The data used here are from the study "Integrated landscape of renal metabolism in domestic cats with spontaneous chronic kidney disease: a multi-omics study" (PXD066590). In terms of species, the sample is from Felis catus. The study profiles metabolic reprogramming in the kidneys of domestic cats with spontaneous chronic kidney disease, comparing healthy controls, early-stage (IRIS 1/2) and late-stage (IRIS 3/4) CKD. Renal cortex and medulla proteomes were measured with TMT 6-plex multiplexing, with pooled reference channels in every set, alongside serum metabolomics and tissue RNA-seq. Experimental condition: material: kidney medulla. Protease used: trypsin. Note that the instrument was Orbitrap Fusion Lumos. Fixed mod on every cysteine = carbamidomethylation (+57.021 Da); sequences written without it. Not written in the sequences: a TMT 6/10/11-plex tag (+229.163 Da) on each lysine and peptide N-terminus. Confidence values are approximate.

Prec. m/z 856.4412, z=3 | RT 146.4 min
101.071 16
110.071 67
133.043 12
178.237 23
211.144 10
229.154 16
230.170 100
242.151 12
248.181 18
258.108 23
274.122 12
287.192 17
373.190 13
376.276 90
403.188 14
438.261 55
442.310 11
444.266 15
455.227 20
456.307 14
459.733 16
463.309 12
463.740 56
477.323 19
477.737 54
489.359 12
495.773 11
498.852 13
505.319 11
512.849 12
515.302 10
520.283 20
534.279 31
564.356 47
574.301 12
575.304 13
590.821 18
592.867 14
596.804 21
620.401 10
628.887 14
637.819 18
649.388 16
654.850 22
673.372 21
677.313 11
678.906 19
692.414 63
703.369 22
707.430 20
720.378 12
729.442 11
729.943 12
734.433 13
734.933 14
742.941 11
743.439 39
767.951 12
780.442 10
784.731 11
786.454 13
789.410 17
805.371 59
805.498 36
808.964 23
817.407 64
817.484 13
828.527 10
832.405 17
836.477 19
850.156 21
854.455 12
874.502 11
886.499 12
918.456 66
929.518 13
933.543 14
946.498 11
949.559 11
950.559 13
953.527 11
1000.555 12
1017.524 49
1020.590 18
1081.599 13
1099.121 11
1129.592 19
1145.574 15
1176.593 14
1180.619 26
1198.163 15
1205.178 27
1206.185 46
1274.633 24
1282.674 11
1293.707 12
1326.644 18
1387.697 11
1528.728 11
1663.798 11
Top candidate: NM[+15.9949]ADQIVQEICSQIQSTK
P(correct): 99%
Lower-ranked matches: none in contention
PTMs: oxidation on M2
Precursor mass error: -4.6 ppm
Share of listed intensity explained: 33%
Backbone bonds with an ion: 13 of 17
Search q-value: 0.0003
Species: Felis catus
Measured neutral mass: 2566.302 Da
Stretches of unproven order: N1-D4, S12-Q13
Marked peaks:
imm. Q	101.071
imm. C(cam)	133.043
intact tag	230.170
y1	376.276
y2	477.323
y3	564.356
b4	677.313
y4	692.414
y10-NH3²⁺	703.369
b5	805.371
y5	805.498
b6-CH4SO	854.455
b6	918.456
b7-CH4SO	953.527
b7	1017.524
y7	1020.590
b8	1145.574
y8	1180.619
b9	1274.633
y9	1293.707
Probable second peptide in the scan: AGKPVICATQMLESMIK (3+, m/z 855.49): y2 489.359, y3 620.401, y4 707.430, y5 836.477, y6 949.559